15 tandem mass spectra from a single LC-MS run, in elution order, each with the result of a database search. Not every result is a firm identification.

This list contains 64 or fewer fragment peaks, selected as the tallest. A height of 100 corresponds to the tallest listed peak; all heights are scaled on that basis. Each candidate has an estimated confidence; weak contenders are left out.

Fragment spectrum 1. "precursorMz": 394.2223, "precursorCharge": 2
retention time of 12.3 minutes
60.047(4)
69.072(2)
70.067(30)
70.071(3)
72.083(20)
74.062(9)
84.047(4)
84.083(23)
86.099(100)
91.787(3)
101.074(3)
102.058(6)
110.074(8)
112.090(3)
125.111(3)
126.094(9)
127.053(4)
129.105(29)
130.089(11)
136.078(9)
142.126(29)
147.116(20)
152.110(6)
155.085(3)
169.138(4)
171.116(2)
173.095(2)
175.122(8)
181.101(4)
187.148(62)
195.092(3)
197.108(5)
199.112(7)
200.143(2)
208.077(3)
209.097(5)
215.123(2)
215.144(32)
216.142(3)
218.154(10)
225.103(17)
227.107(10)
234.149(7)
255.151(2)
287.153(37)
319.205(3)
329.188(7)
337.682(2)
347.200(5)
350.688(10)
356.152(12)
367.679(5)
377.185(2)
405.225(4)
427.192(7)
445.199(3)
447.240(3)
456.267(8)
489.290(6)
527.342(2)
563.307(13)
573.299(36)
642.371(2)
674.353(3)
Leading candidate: no peptide assigned

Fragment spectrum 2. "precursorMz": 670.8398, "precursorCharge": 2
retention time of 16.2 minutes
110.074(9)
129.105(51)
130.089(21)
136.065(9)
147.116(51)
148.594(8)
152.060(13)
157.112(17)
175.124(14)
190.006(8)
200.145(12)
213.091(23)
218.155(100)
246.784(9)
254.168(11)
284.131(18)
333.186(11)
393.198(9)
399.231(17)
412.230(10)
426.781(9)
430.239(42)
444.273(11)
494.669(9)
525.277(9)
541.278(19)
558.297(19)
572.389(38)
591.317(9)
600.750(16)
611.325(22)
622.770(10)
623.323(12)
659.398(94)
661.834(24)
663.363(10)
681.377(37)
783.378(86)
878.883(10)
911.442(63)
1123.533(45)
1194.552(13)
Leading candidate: unidentified

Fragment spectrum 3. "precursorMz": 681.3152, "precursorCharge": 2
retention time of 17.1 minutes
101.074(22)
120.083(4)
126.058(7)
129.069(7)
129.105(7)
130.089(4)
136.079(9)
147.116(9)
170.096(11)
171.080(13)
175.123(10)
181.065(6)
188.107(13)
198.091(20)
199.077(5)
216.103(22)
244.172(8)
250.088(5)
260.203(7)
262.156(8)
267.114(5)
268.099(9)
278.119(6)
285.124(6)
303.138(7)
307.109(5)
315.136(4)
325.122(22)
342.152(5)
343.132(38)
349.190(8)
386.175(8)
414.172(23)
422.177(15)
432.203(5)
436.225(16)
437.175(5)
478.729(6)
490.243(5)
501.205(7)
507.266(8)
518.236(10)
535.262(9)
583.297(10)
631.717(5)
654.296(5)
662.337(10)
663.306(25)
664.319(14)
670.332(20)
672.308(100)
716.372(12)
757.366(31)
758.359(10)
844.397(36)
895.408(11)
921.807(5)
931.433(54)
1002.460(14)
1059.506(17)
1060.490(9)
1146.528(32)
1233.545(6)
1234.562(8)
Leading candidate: not identified

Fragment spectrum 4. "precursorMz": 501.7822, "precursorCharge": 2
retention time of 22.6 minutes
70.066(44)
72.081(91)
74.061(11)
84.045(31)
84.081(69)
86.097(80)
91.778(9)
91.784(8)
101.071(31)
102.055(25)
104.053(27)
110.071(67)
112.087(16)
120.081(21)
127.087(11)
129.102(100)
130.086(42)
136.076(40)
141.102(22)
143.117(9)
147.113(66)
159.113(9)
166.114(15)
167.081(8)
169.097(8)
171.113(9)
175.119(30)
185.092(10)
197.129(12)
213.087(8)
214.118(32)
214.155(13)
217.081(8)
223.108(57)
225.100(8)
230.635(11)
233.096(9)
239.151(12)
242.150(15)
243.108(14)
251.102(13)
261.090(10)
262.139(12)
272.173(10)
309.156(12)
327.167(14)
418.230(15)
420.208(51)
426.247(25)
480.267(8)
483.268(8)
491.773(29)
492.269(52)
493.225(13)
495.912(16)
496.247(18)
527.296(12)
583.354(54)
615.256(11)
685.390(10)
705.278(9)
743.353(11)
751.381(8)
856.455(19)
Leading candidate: VRLVDTGDK
Posterior probability: 0.50
Labelled peaks: 72.081 = imm. V | 74.061 = imm. T | 84.081 = imm. K-NH3 | 86.097 = imm. L/I | 112.087 = imm. R-NH3 | 129.102 = y1-H2O+ | 130.086 = y1-NH3+ | 147.113 = y1+ | 239.151 = b2-NH3+ | 262.139 = y2+ | 420.208 = y4+ | 583.354 = b5+ | 856.455 = b8+

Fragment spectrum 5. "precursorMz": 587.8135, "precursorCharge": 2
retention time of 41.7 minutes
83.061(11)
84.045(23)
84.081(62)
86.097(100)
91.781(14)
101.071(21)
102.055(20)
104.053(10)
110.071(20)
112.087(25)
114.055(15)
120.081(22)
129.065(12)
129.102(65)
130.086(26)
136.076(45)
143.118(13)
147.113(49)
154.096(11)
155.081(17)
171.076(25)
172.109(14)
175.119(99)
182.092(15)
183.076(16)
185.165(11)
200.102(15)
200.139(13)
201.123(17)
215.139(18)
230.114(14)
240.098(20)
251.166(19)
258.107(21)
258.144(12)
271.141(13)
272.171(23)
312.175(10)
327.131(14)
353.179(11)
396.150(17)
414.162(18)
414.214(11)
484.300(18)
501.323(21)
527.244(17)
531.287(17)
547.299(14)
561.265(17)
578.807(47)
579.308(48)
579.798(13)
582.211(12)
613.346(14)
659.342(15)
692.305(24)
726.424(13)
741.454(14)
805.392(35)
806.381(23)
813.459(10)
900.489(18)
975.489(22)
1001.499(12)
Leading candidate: [Acetyl]-AGSSSLEAVRR
Posterior probability: 0.75
Labelled peaks: 84.045 = imm. E-H2O | 86.097 = imm. L/I | 102.055 = imm. E | 112.087 = imm. R-NH3 | 114.055 = b1+ | 171.076 = b2+ | 175.119 = y1+ | 230.114 = a3+ | 240.098 = b3-H2O+ | 258.107 = b3+ | 327.131 = b4-H2O+ | 414.162 = b5-H2O+ | 484.300 = y4-NH3+ | 501.323 = y4+ | 527.244 = b6-H2O+ | 531.287 = y10++ | 578.807 = p-H2O++ | 579.308 = p-H2O++ iso1 | 613.346 = y5-NH3+ | 726.424 = y6-NH3+ | 813.459 = y7-NH3+ | 900.489 = y8-NH3+

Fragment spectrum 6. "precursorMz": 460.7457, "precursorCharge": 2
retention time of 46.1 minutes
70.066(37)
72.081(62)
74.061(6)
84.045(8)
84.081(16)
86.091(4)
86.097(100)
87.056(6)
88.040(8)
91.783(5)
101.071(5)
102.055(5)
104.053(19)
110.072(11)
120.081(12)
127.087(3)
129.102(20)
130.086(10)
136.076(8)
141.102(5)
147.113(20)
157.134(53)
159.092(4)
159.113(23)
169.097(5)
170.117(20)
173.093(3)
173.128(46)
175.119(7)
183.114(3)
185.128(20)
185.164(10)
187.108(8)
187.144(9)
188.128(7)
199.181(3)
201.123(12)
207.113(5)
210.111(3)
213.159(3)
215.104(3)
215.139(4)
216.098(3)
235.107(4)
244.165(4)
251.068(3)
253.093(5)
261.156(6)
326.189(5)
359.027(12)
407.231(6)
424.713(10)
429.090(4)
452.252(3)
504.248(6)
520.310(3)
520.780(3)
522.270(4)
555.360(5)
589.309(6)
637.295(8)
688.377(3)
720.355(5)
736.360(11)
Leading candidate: ALVDNFNK
Posterior probability: 0.98
Mass error: +0.6 ppm
Matched intensity: 51%
Taxon: Mus musculus
Labelled peaks: 72.081 = imm. V | 84.081 = imm. K-NH3 | 86.097 = imm. L/I | 87.056 = imm. N | 88.040 = imm. D | 120.081 = imm. F | 129.102 = y1-H2O+ | 130.086 = y1-NH3+ | 147.113 = y1+ | 157.134 = a2+ | 185.128 = b2+ | 185.164 = int. LV-CO | 187.108 = int. VD-CO | 213.159 = int. LV | 215.104 = int. VD | 261.156 = y2+ | 522.270 = y4+ | 637.295 = y5+ | 736.360 = y6+

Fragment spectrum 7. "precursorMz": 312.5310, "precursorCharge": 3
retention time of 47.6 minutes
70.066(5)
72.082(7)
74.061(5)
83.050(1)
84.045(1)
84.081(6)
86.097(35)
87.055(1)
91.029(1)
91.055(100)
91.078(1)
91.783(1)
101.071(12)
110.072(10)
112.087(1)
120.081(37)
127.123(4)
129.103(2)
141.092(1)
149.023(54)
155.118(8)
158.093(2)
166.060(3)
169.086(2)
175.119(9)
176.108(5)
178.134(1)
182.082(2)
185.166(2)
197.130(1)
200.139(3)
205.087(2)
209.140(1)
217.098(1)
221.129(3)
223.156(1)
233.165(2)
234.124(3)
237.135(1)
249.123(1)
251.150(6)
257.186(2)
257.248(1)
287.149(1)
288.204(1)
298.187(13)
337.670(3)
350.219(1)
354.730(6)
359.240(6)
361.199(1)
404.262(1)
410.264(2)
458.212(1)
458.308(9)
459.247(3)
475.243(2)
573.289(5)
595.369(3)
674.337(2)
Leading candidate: unknown

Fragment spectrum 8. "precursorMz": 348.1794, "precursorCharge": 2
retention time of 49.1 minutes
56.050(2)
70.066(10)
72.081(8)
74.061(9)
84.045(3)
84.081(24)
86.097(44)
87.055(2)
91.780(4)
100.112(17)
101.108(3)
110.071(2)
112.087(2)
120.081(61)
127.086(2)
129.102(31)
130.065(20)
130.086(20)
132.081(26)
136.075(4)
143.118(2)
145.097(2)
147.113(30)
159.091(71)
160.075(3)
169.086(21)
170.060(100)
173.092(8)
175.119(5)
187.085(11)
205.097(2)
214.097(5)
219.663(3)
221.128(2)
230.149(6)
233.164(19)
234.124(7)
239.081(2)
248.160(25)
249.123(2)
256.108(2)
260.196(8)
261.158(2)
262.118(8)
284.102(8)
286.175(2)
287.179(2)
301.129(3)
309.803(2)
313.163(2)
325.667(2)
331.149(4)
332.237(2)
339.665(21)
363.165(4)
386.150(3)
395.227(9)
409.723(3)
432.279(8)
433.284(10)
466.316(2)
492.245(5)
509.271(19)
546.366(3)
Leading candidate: unidentified

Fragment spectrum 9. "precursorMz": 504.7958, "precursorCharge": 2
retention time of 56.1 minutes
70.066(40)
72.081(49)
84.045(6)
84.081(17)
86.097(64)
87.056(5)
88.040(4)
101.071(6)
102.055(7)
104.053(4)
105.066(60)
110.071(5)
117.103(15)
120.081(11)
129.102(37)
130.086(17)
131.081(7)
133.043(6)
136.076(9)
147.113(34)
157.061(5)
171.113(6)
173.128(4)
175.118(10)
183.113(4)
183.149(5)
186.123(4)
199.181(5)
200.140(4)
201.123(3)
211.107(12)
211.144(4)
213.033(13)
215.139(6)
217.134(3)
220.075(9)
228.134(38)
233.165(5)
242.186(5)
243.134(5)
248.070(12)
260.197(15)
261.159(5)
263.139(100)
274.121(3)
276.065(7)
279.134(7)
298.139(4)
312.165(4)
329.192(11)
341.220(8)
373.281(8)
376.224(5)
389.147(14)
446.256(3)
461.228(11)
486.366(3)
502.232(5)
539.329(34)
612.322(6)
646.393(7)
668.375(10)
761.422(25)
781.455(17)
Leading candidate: VQLEPIPGR
Posterior probability: 0.65
Labelled peaks: 70.066 = imm. P | 72.081 = imm. V | 84.045 = imm. E-H2O | 86.097 = imm. L/I | 101.071 = imm. Q | 102.055 = imm. E | 175.118 = y1+ | 200.140 = a2+ | 211.107 = b2-NH3+ | 228.134 = b2+ | 312.165 = y3-NH3+ | 329.192 = y3+ | 341.220 = b3+ | 446.256 = y8-H2O++ | 539.329 = y5+ | 668.375 = y6+ | 781.455 = y7+

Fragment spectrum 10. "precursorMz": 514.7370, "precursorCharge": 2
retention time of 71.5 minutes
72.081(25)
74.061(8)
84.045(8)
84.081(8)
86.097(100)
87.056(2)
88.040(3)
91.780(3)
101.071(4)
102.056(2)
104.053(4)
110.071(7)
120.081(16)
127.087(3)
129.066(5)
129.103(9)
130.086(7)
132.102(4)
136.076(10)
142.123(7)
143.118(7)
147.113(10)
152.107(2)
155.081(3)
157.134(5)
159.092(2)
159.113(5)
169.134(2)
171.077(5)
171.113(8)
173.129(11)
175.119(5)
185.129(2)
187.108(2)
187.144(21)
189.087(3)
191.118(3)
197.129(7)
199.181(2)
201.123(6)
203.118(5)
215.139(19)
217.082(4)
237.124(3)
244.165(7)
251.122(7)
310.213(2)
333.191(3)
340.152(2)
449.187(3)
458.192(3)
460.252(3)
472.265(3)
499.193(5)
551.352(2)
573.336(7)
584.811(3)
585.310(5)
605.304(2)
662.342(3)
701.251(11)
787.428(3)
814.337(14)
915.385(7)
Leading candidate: no peptide assigned

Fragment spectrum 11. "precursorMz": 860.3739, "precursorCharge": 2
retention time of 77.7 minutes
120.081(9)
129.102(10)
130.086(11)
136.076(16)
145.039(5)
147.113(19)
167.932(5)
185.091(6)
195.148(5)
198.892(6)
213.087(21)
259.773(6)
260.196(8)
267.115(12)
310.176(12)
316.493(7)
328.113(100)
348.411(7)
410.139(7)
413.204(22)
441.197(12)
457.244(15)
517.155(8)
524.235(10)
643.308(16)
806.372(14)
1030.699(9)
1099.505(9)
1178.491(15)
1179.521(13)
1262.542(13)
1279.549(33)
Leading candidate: unassigned

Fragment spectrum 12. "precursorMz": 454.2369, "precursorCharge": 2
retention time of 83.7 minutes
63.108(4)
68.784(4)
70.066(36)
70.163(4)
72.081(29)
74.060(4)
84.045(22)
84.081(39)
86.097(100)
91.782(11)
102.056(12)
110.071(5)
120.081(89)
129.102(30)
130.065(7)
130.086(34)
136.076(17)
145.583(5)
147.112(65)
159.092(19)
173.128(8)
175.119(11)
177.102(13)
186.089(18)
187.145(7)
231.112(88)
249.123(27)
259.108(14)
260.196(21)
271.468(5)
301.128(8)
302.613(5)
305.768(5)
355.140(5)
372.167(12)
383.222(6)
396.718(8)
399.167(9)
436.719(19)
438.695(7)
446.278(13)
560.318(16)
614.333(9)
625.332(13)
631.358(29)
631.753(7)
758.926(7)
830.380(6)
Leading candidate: none found

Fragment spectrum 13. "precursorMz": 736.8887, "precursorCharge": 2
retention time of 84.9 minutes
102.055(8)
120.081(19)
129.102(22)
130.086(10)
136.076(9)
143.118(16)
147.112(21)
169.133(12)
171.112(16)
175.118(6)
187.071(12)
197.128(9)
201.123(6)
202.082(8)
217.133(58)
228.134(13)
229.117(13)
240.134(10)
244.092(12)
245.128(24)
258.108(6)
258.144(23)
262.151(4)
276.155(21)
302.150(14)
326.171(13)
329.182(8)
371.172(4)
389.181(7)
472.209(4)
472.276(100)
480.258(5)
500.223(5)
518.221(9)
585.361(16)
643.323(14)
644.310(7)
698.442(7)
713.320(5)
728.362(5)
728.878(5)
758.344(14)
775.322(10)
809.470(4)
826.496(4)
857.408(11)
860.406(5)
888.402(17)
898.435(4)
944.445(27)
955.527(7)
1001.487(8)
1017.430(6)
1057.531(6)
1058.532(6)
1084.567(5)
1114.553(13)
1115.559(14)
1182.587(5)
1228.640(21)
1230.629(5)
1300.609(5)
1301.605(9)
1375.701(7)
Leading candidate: no confident match

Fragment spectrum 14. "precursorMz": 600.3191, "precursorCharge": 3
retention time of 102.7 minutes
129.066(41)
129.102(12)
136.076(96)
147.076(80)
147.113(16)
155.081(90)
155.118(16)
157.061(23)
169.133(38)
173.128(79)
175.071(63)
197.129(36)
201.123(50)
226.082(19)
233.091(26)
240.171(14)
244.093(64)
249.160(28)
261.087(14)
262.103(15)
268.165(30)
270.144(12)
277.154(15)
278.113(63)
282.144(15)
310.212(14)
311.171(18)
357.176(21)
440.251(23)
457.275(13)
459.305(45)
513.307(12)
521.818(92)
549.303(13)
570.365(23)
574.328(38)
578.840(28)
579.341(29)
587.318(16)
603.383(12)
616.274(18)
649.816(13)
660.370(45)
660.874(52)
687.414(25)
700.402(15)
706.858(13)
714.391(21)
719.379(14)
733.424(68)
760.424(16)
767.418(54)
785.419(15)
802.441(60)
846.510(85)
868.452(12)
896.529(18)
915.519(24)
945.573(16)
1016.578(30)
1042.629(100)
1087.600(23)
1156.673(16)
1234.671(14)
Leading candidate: unknown

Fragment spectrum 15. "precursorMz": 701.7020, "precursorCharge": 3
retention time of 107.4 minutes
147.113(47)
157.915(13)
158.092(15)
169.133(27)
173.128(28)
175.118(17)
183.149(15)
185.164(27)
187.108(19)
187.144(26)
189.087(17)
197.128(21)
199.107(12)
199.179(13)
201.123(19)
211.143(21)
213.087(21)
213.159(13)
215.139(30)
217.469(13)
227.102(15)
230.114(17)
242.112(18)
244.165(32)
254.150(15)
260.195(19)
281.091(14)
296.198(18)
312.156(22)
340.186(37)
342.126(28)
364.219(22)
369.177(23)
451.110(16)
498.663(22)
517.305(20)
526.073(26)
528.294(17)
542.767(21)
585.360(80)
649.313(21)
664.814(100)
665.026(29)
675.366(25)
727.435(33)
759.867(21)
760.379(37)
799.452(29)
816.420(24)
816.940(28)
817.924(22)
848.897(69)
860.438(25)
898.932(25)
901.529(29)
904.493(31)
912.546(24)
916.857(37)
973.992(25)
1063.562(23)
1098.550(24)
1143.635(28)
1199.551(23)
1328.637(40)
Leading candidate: QTEITSATQNQLLFHMLK
Posterior probability: 0.90
Mass error: +0.5 ppm
Matched intensity: 15%
Taxon: Mus musculus
Labelled peaks: 147.113 = y1+ | 213.087 = b2-NH3+ | 230.114 = b2+ | 260.195 = y2+ | 342.126 = b3-NH3+ | 528.294 = y4+ | 675.366 = y5+ | 816.420 = y14++ | 901.529 = y7+ | 1143.635 = y9+

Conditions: Sample: Mus musculus. Retinal proteomes of inherited retinal degeneration mouse models were compared with age- and sex-matched wild-type mice to find shared disease pathways and possible drug targets in retinitis pigmentosa. This set holds the rd10 cohort reared in darkness to postnatal day 28, then moved to cyclic light and sampled at postnatal day 38, with 6 rd10 and 6 wild-type retinas analysed by data-dependent acquisition. Frozen retinas ground in liquid nitrogen, lysed in SDC buffer, reduced with TCEP, alkylated with chloroacetamide, digested with Lys-C and trypsin, desalted on C18; label-free DDA LC-MS/MS on Q Exactive, MaxQuant/MaxLFQ quantification. Proteins were proteolysed with trypsin. The instrument in this experiment was Q Exactive; ions were fragmented by HCD.